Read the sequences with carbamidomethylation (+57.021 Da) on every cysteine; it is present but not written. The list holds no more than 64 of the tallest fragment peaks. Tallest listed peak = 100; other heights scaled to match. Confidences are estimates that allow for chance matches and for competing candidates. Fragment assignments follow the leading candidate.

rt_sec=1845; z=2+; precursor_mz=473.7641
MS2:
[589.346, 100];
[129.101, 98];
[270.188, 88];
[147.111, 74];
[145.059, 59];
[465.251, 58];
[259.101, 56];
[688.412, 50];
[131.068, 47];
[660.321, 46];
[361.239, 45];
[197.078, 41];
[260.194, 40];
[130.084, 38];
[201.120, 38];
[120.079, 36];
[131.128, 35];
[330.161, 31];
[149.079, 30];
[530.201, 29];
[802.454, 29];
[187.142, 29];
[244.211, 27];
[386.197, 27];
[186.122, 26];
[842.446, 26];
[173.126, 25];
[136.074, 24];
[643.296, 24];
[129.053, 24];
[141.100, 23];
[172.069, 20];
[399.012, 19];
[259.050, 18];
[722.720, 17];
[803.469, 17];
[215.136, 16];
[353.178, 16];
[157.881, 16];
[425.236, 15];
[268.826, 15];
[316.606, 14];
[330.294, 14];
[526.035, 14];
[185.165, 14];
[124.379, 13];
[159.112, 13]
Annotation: y1-H2O (129.101), y1-NH3 (130.084), b2 (145.059), y1 (147.111), b3 (259.101), y2 (260.194), internal DIT (330.161), y3 (361.239), y5 (589.346), y6 (688.412), y7 (802.454), y8-NH3 (842.446)
Shortlist:
1) SGNVDITIK, probability 0.99
Elemental formula: C40H71N11O15; Calculated mass: 945.5131 Da; Error: +0.6 ppm; Cleavages seen: 6 of 8; Observed mass: 945.514 Da; Order not fixed by the main ion series: S1-G2, D5-I6

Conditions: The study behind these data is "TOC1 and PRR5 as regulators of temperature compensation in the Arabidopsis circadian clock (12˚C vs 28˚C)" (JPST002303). Origin (species): Arabidopsis thaliana. Digestion enzyme: trypsin. MS instrument: Orbitrap Exploris 480 | fragmentation: HCD.